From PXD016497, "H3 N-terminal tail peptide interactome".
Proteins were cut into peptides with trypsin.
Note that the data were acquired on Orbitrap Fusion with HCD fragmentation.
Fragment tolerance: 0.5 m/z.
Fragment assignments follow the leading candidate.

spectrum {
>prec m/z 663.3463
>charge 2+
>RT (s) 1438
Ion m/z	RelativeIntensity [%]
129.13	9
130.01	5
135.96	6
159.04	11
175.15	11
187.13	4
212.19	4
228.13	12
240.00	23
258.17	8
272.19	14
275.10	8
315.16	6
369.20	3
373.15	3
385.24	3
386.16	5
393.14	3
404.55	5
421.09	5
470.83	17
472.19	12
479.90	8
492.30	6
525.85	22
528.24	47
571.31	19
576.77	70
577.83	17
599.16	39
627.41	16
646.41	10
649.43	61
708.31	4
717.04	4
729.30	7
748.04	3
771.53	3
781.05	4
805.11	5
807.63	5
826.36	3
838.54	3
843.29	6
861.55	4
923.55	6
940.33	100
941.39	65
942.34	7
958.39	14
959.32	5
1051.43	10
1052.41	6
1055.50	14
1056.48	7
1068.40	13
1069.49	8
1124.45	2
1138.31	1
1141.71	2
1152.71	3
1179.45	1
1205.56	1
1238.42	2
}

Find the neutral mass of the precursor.
The neutral mass is 1324.678 Da, from (m/z − 1.00728) × 2.

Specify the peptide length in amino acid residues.
12 residues.

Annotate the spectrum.
159.04,b2
175.15,y1
240.00,b3-18
258.17,b3
272.19,y2
369.20,b4-17
385.24,y3
386.16,b4
470.83,y8^2
472.19,y4
525.85,y9-18^2
708.31,b7-17
729.30,y6
843.29,y7
940.33,y8
1051.43,y9-17
1052.41,y9-17 iso1
1068.40,y9
1069.49,y9 iso1

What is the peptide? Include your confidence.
{"ASVQPNQESLPR": "99%"}

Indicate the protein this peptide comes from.
Protein transport protein Sec31A (XELAEV_18037117mg, A0A974CBZ2), residues 411 to 422 (not unique: other genes encoding it, 1).

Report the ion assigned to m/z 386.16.
The peak at m/z 386.16 is b4: the first 4 residues (ASVQ), charge 1+.

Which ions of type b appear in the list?
b2, b3 and b4.